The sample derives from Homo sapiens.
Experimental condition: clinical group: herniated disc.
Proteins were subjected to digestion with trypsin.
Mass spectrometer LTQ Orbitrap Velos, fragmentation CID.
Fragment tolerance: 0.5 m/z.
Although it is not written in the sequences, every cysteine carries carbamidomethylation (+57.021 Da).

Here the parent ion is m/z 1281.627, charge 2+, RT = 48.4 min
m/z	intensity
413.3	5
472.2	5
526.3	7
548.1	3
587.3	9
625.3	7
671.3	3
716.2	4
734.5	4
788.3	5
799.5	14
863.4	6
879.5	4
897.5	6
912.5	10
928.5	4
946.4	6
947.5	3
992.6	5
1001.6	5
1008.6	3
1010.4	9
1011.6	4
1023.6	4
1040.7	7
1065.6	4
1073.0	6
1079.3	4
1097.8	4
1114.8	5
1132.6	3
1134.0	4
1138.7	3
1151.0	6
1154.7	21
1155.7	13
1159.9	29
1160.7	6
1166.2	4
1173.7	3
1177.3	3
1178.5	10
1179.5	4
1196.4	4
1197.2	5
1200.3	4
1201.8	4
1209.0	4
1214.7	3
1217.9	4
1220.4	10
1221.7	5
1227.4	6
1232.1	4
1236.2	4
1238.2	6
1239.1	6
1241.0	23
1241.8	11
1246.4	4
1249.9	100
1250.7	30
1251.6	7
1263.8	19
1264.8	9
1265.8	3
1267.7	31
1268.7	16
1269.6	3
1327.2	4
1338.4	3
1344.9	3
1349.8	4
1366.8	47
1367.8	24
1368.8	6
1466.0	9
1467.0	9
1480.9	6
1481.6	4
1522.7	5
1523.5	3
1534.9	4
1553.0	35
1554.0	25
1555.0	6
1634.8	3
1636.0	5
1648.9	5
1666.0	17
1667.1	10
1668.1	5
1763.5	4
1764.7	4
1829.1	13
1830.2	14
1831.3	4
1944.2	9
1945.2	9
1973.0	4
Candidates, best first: no confident match
Neutral mass: 2561.239 Da